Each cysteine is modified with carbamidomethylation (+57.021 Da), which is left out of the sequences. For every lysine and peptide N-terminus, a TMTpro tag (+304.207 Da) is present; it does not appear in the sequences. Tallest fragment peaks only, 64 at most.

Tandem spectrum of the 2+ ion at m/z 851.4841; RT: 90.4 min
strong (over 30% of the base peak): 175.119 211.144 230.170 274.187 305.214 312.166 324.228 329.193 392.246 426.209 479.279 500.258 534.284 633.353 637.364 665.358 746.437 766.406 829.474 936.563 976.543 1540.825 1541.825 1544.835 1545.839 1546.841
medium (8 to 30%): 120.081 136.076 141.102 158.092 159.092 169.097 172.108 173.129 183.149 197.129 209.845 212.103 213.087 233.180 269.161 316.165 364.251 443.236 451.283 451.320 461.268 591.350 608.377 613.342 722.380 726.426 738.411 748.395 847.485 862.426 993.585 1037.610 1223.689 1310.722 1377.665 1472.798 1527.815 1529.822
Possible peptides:
#1 SSWTPLLLGNPGR (99%)
Mods: only the fixed ones
Chemical formula: C71[13C]7H125N19[15N]2O21
Calculated monoisotopic mass: 1700.9534 Da
Precursor mass error: +0.1 ppm
Matched intensity: 51%
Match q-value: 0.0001
Stretches of unproven order: P5-L6, P11-G12
Peak assignments: 158.092 = y(1)-NH3+, 159.092 = W immonium, 175.119 = y(1)+, 183.149 = internal PL-CO, 211.144 = internal PL, 212.103 = internal NP, 305.214 = tag ion, 312.166 = y(3)-NH3+, 324.228 = internal PLL, 329.193 = y(3)+, 364.251 = a(1)+, 392.246 = b(1)+, 426.209 = y(4)-NH3+, 443.236 = y(4)+, 451.283 = a(2)+, 461.268 = b(2)-H2O+, 479.279 = b(2)+, 500.258 = y(5)+, 608.377 = internal PLLLGN, 613.342 = y(6)+, 637.364 = a(3)+, 665.358 = b(3)+, 726.426 = y(7)+, 738.411 = a(4)+, 748.395 = b(4)-H2O+, 766.406 = b(4)+, 936.563 = y(9)+, 976.543 = b(6)+, 1037.610 = y(10)+, 1223.689 = y(11)+, 1310.722 = y(12)+

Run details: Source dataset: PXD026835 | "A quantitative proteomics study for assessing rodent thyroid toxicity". Source species: Rattus norvegicus. Experimental condition: strain: Wistar (RjHan:WI), male; material: liver; fraction: 2. Digestion of the proteins employed trypsin. Note that the data were acquired on Q Exactive HF with HCD fragmentation.